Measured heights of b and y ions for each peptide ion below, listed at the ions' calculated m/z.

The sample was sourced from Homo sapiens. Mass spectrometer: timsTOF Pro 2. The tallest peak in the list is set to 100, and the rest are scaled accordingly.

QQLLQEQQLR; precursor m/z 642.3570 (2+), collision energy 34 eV
257.124 41 b2
370.208 45 b3
416.262 31 y3
544.320 48 y4
673.363 77 y5
740.394 19 b6
801.421 100 y6
914.505 19 y7
1027.589 39 y8
1155.648 18 y9

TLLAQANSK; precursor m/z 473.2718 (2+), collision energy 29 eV
328.223 56 b3
348.188 53 y3
419.225 41 y4
547.283 60 y5
618.321 95 y6
731.405 100 y7

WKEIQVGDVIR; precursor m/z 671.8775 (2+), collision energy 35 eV
315.182 100 b2
387.271 78 y3
444.224 42 b3
559.320 63 y5
658.388 17 y6
786.447 78 y7
1028.573 70 y9

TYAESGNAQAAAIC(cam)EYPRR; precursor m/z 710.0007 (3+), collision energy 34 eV
265.118 79 b2
296.172 14 y4^2+
336.155 28 b3
428.273 31 y3
497.250 25 y7^2+
532.769 20 y8^2+
568.287 34 y9^2+
591.336 7 y4
603.806 25 y10^2+
667.835 45 y11^2+
703.354 55 y12^2+
723.294 30 b7
760.375 14 y13^2+
788.886 72 y14^2+
832.402 93 y15^2+
880.409 30 y6
896.923 100 y16^2+
932.442 67 y17^2+
993.493 18 y7
1064.531 16 y8
1135.568 6 y9
1206.605 6 y10

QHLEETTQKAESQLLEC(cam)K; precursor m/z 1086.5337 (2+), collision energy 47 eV
379.209 56 b3
549.270 64 y4
637.294 81 b5
839.389 16 b7
1077.525 14 y9
1095.543 100 b9
1295.623 33 b11
1664.816 14 y14

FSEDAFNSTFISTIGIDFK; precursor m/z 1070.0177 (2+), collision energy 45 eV
294.181 33 y2
364.150 12 b3
409.208 58 y3
479.177 92 b4
522.292 26 y4
550.214 43 b5
579.314 66 y5
692.398 100 y6
697.283 56 b6
793.445 35 y7
811.326 49 b7
880.477 53 y8
993.562 41 y9
1140.630 13 y10
1241.678 83 y11
1259.558 30 b11
1328.710 16 y12
1346.590 47 b12
1442.753 14 y13
1660.858 60 y15

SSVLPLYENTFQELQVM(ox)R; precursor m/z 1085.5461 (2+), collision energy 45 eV
274.140 98 b3
387.224 100 b4
421.223 80 y3
484.277 52 b5
597.361 24 b6
1066.535 80 y8

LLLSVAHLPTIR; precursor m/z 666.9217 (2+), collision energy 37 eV
227.175 85 b2
340.259 57 b3
389.251 47 y3
486.303 59 y4
599.388 37 y5
734.456 49 b7
736.446 100 y6
807.484 81 y7
906.552 35 y8
993.584 16 y9
1106.668 98 y10

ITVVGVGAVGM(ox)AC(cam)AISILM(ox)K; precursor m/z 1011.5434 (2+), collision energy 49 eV
294.148 31 y2
314.207 100 b3
407.232 69 y3
470.297 28 b5
520.316 40 y4
569.366 37 b6
607.348 22 y5
626.387 77 b7
697.424 26 b8
853.514 69 b10
951.500 56 y8
1169.573 41 y10
1226.594 12 y11

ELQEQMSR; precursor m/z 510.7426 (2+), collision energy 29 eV
243.134 37 b2
262.151 48 y2
371.193 14 b3
393.191 47 y3
521.250 78 y4
650.293 91 y5
778.351 100 y6

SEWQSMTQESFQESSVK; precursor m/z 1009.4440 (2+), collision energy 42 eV
333.213 53 y3
403.161 80 b3
420.245 30 y4
531.220 80 b4
549.288 41 y5
618.252 66 b5
677.346 48 y6
749.292 41 b6
824.415 28 y7
850.340 100 b7
911.447 47 y8
978.399 80 b8
1040.490 57 y9
1107.441 15 b9
1168.548 48 y10
1269.596 59 y11
1400.636 24 y12
1487.668 57 y13
1615.727 53 y14

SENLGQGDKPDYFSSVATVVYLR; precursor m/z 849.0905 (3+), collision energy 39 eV
331.125 73 b3
444.209 93 b4
501.230 79 b5
550.335 66 y4
649.403 93 y5
652.791 73 b12^2+
750.451 41 y6
769.842 100 b14^2+
821.488 66 y7
930.481 66 y16^2+
1007.588 18 y9
1026.485 68 b10
1165.095 82 y21^2+
1625.708 39 b15

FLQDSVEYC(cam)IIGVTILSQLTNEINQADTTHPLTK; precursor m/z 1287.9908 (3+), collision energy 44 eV
389.218 82 b3
591.277 40 b5
690.346 46 b6
797.452 66 y7
819.388 83 b7
912.479 13 y8
982.452 13 b8
1006.008 69 y18^2+
1111.574 34 y10
1169.616 83 y21^2+
1219.150 28 y22^2+
1247.661 47 y23^2+
1304.203 29 y24^2+
1338.701 12 y12
1360.745 100 y25^2+
1368.650 16 b11
1522.292 29 y27^2+
1524.740 61 b13